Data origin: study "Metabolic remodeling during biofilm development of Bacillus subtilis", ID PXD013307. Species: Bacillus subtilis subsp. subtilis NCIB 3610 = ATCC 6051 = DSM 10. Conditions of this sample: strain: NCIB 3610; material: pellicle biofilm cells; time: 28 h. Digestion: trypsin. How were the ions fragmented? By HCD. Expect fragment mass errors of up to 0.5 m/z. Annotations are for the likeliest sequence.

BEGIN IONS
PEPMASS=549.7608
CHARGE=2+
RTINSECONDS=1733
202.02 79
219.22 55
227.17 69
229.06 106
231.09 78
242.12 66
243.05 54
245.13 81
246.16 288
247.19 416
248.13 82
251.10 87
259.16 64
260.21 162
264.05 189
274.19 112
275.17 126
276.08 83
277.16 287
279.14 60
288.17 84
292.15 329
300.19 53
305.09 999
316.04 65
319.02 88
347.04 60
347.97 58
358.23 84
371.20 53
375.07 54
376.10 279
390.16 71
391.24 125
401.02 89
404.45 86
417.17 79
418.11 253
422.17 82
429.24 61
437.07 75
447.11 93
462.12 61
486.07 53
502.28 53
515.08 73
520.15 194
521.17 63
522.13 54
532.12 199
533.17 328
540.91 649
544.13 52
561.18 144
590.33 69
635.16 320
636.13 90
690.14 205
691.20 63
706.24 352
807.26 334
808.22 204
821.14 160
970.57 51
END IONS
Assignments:
* 260.21 = y2 +LK
* 391.24 = y3 +M
* 520.15 = y4 +E
* 635.16 = y5 +D
* 706.24 = y6 +A
* 807.26 = y7 +T
* 404.45 = y7^2
* 292.15 = b2 +QY
* 242.12 = y2-H2O
* 502.28 = y4-H2O
* 274.19 = b2-H2O
* 275.17 = b2-NH3
* 375.07 = b3-H2O
* 376.10 = b3-NH3
* 447.11 = b4-NH3
* 561.18 = b5-H2O
* 690.14 = b6-H2O
* 821.14 = b7-H2O
* 264.05 = a2
* 540.91 = prec-H2O^2
* 521.17 = y4 iso1
* 636.13 = y5 iso1
* 808.22 = y7 iso1
Best match: QYTADEMLK (99%)
Modifications: none
Precursor mass error: +0.7 ppm
Explained intensity: 46%
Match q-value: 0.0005
Precursor neutral mass: 1097.507 Da
Order not fixed by the main ion series: Q1-Y2, L8-K9